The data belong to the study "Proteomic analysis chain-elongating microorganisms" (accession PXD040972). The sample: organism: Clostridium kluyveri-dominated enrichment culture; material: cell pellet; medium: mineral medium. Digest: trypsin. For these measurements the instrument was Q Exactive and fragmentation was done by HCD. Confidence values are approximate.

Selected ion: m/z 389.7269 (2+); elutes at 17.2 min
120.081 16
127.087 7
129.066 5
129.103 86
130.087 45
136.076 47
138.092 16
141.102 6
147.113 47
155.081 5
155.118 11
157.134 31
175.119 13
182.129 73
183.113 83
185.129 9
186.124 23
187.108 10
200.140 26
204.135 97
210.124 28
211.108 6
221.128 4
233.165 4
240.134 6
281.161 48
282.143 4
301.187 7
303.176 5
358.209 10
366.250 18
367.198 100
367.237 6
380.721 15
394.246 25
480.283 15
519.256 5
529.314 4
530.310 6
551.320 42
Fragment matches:
147.113	y1
204.135	y2
367.198	y3
480.283	y4
551.320	y5
129.103	y1-H2O
130.087	y1-NH3
186.124	y2-H2O
187.108	y2-NH3
210.124	b2-H2O
211.108	b2-NH3
281.161	b3-H2O
282.143	b3-NH3
394.246	b4-H2O
200.140	a2
380.721	p-H2O++
157.134	int. AI-CO
185.129	int. AI
136.076	Y immonium
Best match: QVAIYGK - confident, 99%
Modifications: none
Chemical formula: C36H59N9O10
Intensity explained: 69%
Cleavages seen: 5 of 6
Precursor neutral mass: 777.439 Da
Order not shown by the fragments: Q1-V2